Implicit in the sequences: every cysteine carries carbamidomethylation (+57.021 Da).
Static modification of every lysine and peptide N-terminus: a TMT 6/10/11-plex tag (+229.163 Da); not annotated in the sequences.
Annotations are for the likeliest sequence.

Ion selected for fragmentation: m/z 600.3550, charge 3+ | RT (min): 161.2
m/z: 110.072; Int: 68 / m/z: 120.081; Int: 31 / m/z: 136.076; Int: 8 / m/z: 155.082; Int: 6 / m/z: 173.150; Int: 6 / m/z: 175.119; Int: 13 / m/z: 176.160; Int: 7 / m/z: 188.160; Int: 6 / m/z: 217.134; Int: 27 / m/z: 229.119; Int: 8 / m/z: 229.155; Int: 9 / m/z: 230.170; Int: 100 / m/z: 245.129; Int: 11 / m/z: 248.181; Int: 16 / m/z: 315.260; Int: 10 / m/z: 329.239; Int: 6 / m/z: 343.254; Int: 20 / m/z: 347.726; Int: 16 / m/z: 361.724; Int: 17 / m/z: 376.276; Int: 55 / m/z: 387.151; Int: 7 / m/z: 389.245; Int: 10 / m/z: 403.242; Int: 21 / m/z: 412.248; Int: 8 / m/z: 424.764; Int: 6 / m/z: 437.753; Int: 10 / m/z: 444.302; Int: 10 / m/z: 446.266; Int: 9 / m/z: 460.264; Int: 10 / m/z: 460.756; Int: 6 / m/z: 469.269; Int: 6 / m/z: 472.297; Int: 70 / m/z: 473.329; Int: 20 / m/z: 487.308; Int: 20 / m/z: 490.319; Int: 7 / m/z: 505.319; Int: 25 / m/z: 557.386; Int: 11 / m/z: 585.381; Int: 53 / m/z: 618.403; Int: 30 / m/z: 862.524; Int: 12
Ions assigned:
ion	m/z
y(1) +K	376.276
y(2) +E	505.319
y(3) +L	618.403
y(5) +PF	862.524
b(1) +L	343.254
b(2) +E	472.297
b(3) +L	585.381
b(4)++ +H	361.724
b(5)++ +T	412.248
b(6)++ +N	469.269
y(2)-H2O	487.308
b(5)-H2O++	403.242
b(6)-H2O++	460.264
b(6)-NH3++	460.756
a(1)	315.260
a(2)	444.302
a(3)	557.386
int(PF-CO)	217.134
int(PF)	245.129
imm H	110.072
imm F	120.081
intact tag	230.170
Suggested sequence: LELHTNPFLEK (99%)
Intensity explained: 79%
Cleavages seen: 9 of 10
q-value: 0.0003

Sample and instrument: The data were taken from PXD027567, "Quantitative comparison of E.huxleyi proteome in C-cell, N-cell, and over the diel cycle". Species: Emiliania huxleyi. The proteins underwent trypsin digestion. Mass spectrometer: Q Exactive HF. Fragmentation method: HCD.